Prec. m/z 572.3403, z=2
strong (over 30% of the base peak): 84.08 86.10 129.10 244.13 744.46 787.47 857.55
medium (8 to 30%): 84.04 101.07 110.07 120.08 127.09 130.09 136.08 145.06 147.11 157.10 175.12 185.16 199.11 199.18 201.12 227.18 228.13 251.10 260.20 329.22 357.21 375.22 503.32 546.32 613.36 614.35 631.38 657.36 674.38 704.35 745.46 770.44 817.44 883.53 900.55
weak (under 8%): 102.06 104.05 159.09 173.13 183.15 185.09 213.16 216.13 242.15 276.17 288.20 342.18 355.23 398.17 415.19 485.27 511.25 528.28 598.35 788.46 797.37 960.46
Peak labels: 147.11 -> y1 +K, 260.20 -> y2 +L, 375.22 -> y3 +D, 546.32 -> y4 +K(carb), 674.38 -> y5 +Q, 787.47 -> y6 +I, 900.55 -> y7 +I, 145.06 -> b2 +SG, 244.13 -> b3 +V, 357.21 -> b4 +I, 598.35 -> b6 +IQ, 129.10 -> y1-H2O, 130.09 -> y1-NH3, 657.36 -> y5-NH3, 770.44 -> y6-NH3, 883.53 -> y7-NH3, 216.13 -> a3, 329.22 -> a4, 157.10 -> internal GV, 185.16 -> internal VI-CO, 199.18 -> internal II-CO, 213.16 -> internal VI, 227.18 -> internal II, 242.15 -> internal IQ, 355.23 -> internal IIQ, 415.19 -> internal QK(carb)D, 528.28 -> internal IQK(carb)D, 84.04 -> immonium Q-NH3, 84.08 -> immonium K-NH3, 86.10 -> immonium L/I, 101.07 -> immonium Q
Best candidate: SGVIIQK(carb)DLK, probability 90%
Calculated monoisotopic mass: 1142.6659 Da | Precursor error: +0.1 ppm | Share of listed intensity explained: 64% | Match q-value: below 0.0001 | Observed mass: 1142.666 Da | Order taken from the database: S1-G2

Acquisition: Biological source: Dreissena polymorpha. Proteolysis: trypsin. The instrument was Q Exactive HF.